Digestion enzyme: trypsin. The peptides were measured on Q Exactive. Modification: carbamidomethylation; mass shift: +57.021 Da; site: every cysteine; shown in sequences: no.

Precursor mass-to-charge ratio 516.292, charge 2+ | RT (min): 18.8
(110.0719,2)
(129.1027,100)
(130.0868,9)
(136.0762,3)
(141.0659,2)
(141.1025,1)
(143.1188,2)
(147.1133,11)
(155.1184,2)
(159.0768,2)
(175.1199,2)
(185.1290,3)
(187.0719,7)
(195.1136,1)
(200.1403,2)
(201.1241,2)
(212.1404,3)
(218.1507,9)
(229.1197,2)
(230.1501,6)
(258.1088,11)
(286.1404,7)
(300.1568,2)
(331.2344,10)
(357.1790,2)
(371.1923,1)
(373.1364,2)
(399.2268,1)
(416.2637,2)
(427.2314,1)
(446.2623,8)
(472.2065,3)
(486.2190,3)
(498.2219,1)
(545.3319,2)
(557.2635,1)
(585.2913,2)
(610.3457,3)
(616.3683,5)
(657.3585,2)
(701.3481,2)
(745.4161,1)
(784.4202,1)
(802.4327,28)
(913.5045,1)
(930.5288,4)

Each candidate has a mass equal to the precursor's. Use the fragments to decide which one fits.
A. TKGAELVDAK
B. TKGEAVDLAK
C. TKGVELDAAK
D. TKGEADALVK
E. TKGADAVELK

The answer is B. Matched fragment ions of the b and y series: 7 for A, 11 for B, 6 for C, 7 for D and 5 for E.

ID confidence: confident, 99%
Annotation: y1-H2O at 129.1027, y1-NH3 at 130.0868, y1 at 147.1133, y2-H2O at 200.1403, y2-NH3 at 201.1241, b2-H2O at 212.1404, y2 at 218.1507, b2 at 230.1501, internal-GEA at 258.1088, internal-AVD at 286.1404, internal-EAV at 300.1568, y3 at 331.2344, internal-GEAV at 357.1790, internal-AVDL at 399.2268, y4 at 446.2623, y5 at 545.3319, y6 at 616.3683, b7 at 701.3481, y7 at 745.4161, y8-H2O at 784.4202, y8 at 802.4327, y9-NH3 at 913.5045, y9 at 930.5288